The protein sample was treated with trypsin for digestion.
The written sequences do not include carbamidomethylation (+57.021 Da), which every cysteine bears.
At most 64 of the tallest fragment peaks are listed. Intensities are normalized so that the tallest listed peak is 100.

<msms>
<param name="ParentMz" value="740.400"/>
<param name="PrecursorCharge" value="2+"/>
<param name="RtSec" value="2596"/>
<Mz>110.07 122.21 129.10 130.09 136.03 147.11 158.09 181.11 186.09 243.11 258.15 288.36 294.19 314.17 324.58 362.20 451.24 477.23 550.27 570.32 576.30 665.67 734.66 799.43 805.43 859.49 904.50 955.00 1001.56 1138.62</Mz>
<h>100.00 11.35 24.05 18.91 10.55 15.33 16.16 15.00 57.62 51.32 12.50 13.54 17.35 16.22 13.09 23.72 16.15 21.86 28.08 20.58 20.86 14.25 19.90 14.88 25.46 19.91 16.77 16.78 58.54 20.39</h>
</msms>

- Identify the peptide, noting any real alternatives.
  NAGVHAAALVVDSQK [99%]

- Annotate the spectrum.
  110.07 immonium H, 129.10 y1-H2O, 130.09 y1-NH3, 147.11 y1, 158.09 a2, 186.09 b2, 243.11 b3, 258.15 y2-NH3, 314.17 internal VVD, 362.20 y3, 477.23 y4, 550.27 b6, 576.30 y5, 805.43 b9, 859.49 y8, 904.50 b10, 1001.56 y10, 1138.62 y11

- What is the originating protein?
  DNA polymerase III subunit alpha (dnaE, P56157, Helicobacter pylori), residues 541 to 555.

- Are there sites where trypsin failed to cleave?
  No site was missed.

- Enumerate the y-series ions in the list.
  y1, y3, y4, y5, y8, y10 and y11.

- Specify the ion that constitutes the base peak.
  m/z: 110.07 | Ion: immonium H | Description: the immonium ion of histidine